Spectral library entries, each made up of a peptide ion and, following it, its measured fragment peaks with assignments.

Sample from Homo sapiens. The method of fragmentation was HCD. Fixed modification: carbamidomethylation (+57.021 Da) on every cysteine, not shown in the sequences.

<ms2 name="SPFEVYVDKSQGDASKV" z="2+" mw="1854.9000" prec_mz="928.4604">
<x>100.826 101.735 106.867 109.800 116.071 120.081 124.184 129.103 130.735 130.931 136.076 136.831 145.743 157.098 171.113 175.120 180.114 185.093 192.350 216.135 217.134 225.822 226.119 229.155 239.801 244.130 245.130 246.182 249.123 252.260 263.142 277.119 283.408 284.198 288.204 298.525 314.152 322.137 331.253 332.161 333.213 343.752 348.227 358.161 374.172 376.125 376.188 378.169 404.253 417.248 433.210 443.195 459.223 461.205 473.242 515.252 532.279 550.695 551.888 560.275 562.274 576.302 635.451 695.340 723.333 751.560 759.937 776.888 791.393 836.087 836.428 919.488 936.649 999.541 1007.461 1034.515 1110.257 1122.431 1133.580 1171.310 1296.651 1397.327</x>
<intensity>38 43 50 43 57 999 50 884 47 52 80 42 42 683 125 396 54 478 44 215 141 38 58 62 47 92 294 171 56 49 155 222 49 159 248 42 226 41 54 286 71 41 55 53 354 44 85 53 87 203 90 72 53 627 156 76 165 56 63 206 53 57 52 67 73 52 52 51 117 51 43 108 58 51 59 152 50 47 114 47 157 56</intensity>
<ion>"" "" "" "" "" "imm(F)" "" "" "" "" "imm(Y)" "" "" "a2+" "" "" "" "b2+" "" "KS internal" "PF-CO internal" "" "" "y2-NH3+" "" "DK internal" "PF internal" "y2+" "FE-CO internal" "" "VY internal" "FE internal" "" "" "" "" "b3-H2O+" "" "" "b3+" "y3+" "" "" "" "PFE internal" "" "FEV internal" "YVD internal" "y4+" "" "a4+" "b4-H2O+" "DKSQ internal" "b4+" "PFEV internal" "" "a5+" "" "" "b5+" "" "y6+" "" "a6+" "b6+" "" "" "" "y8+" "" "" "y9+" "" "" "" "y10+" "" "" "y11+" "" "y12+" ""</ion>
</ms2>
Certainty: confident

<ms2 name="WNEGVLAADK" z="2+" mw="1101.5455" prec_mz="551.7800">
<x>110.072 120.082 129.103 130.066 130.087 132.082 133.062 134.046 145.098 147.114 155.083 159.093 170.061 171.150 173.093 187.089 187.107 199.146 201.104 214.099 226.084 227.068 240.136 244.095 244.132 245.079 251.151 254.152 256.110 258.147 262.105 262.142 270.182 272.162 284.105 286.141 286.177 300.086 301.133 325.191 329.220 330.953 333.180 339.205 341.184 342.095 343.164 343.200 343.237 346.932 353.222 357.217 359.124 360.106 364.942 368.127 371.195 371.233 372.707 377.133 396.122 401.208 404.217 412.221 413.148 422.244 424.261 430.935 438.276 440.254 441.165 442.274 444.284 453.143 456.289 458.192 459.178 470.170 472.244 476.202 490.958 493.285 511.293 517.302 521.313 524.217 529.295 534.759 539.324 541.244 543.274 592.349 610.362 616.369 673.394 784.427 802.436 852.442 899.454 916.483</x>
<intensity>58 92 221 193 93 169 163 102 74 195 106 999 499 98 137 159 125 133 36 220 98 153 177 804 63 257 63 668 76 114 199 215 106 230 565 58 70 137 127 101 79 129 262 164 52 115 135 78 64 82 78 171 137 297 60 97 38 221 51 175 75 61 490 62 99 207 112 69 119 157 73 111 66 110 121 61 69 130 36 113 72 125 246 518 112 61 76 237 235 67 160 93 243 140 594 145 606 74 162 527</intensity>
<ion>"" "" "y1-H2O+" "" "y1-NH3+" "" "" "" "" "y1+" "" "imm(W)" "" "" "" "" "" "" "" "" "" "" "" "" "y2-H2O+" "" "" "" "" "" "" "y2+" "GVL internal" "" "b2-NH3+" "EGV internal" "" "" "b2+" "" "" "" "y3+" "" "" "" "" "" "" "" "" "" "" "" "" "" "LAAD internal" "" "" "" "" "" "y4+" "" "b3-NH3+" "" "" "" "" "" "" "" "" "" "" "" "" "b4-NH3+" "" "" "" "" "" "y5+" "" "" "" "" "" "" "prec-NH3++" "" "" "y6+" "y7+" "y8-H2O+" "y8+" "" "y9-NH3+" "y9+"</ion>
</ms2>
Certainty: fairly confident

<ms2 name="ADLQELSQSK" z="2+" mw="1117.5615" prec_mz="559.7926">
<x>110.061 110.072 127.088 129.103 130.087 131.119 141.067 145.098 147.114 155.083 159.077 171.150 173.094 187.073 198.089 199.146 201.125 215.140 216.100 216.136 225.125 226.121 229.120 230.115 234.146 239.116 240.099 241.083 242.129 242.152 254.151 258.111 272.137 272.163 282.147 289.164 299.173 300.157 303.133 317.184 326.179 329.191 339.169 344.195 345.177 354.168 357.184 362.204 371.195 392.704 396.190 401.211 409.356 410.213 411.191 414.204 428.217 431.227 432.214 440.216 449.239 454.207 458.240 458.751 466.759 482.204 486.221 496.213 512.235 540.238 544.314 551.258 557.262 562.324 567.296 571.323 580.262 595.286 656.312 666.298 673.355 686.351 691.367 708.314 716.813 752.333 752.831 783.400 784.392 801.419 802.400 819.427 852.349 897.472 909.375 932.513 933.505 1022.459 1024.441 1047.527</x>
<intensity>14 18 24 61 37 104 123 124 56 57 106 62 65 192 14 17 114 21 72 55 73 15 61 13 230 20 14 17 16 250 92 80 18 46 20 177 78 175 16 84 14 16 23 66 83 50 25 103 90 14 39 224 13 78 16 21 46 21 18 15 597 20 78 22 74 53 14 16 13 23 44 70 77 476 18 18 20 23 13 16 182 137 999 13 63 54 56 22 51 109 537 399 16 36 203 172 97 137 16 41</intensity>
<ion>"" "" "" "y1-H2O+" "y1-NH3+" "" "" "" "y1+" "" "a2+" "" "" "b2+" "SQ-H2O internal" "" "LS internal" "" "SQ internal" "y2-H2O+" "" "" "DL internal" "QE-CO internal" "y2+" "" "QE-H2O internal" "" "" "LQ internal" "" "QE internal" "" "a3+" "b3-H2O+" "" "" "b3+" "SQS internal" "" "" "" "" "y3-H2O+" "y3-NH3+" "" "" "y3+" "LQE internal" "" "" "y7-H2O++" "" "y7++" "b4-NH3+" "" "b4+" "y4-H2O+" "y4-NH3+" "" "y4+" "" "" "" "y8++" "" "DLQE internal" "" "" "b5-NH3+" "y5-H2O+" "" "b5+" "y5+" "" "" "" "" "" "" "y6-H2O+" "" "y6+" "" "" "" "" "" "" "y7-H2O+" "y7-NH3+" "y7+" "" "" "" "y8+" "" "" "" ""</ion>
</ms2>
Certainty: confident